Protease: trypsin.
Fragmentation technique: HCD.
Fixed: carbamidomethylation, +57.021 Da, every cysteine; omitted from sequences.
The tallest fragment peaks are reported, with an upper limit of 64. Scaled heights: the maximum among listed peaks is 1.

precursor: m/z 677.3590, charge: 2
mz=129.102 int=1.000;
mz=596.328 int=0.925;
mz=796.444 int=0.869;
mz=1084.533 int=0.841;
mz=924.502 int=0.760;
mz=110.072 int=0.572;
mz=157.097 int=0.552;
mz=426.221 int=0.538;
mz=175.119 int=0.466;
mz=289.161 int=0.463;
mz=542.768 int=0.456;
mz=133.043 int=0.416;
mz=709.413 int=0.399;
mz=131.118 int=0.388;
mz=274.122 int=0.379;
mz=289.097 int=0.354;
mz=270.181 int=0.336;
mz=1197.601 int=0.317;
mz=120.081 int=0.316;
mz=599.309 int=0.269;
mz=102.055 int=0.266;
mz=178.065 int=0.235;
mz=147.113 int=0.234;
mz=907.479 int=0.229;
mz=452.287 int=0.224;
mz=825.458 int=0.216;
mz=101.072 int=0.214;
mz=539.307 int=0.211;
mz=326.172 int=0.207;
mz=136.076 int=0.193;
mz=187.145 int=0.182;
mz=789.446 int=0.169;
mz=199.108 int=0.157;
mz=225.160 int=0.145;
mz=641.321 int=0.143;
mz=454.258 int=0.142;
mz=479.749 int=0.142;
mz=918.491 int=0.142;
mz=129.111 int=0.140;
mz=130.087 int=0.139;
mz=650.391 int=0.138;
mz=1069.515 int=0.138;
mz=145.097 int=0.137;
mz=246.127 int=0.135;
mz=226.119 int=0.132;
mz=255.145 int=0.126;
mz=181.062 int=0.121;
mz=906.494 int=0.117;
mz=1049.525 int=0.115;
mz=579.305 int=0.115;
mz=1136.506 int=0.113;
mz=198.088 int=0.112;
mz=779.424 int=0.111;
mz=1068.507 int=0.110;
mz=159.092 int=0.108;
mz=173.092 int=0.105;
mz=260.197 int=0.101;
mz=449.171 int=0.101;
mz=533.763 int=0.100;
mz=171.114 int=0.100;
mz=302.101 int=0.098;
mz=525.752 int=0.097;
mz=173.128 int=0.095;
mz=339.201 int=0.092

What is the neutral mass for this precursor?
Take the m/z, subtract 1.00728, multiply what remains by 2, and you get 1352.703 Da.

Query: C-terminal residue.
It is arginine (R).

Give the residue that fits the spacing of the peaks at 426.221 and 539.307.
A gap of 113.086 fits leucine or isoleucine (L/I), residue mass 113.084.

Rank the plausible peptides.
#1 GVLCQSLGLHNR	0.99

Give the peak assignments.
101.072 = imm. Q, 110.072 = imm. H, 129.102 = a2, 133.043 = imm. C(cam), 157.097 = b2, 171.114 = LG internal, 175.119 = y1, 246.127 = LC-28 internal, 270.181 = b3, 274.122 = LC internal, 289.097 = CQ internal, 289.161 = y2, 426.221 = y3, 533.763 = y9-18^2, 539.307 = y4, 542.768 = y9^2, 579.305 = y5-17, 596.328 = y5, 599.309 = y10^2, 709.413 = y6, 779.424 = y7-17, 796.444 = y7, 906.494 = y8-18, 907.479 = y8-17, 924.502 = y8, 1084.533 = y9, 1197.601 = y10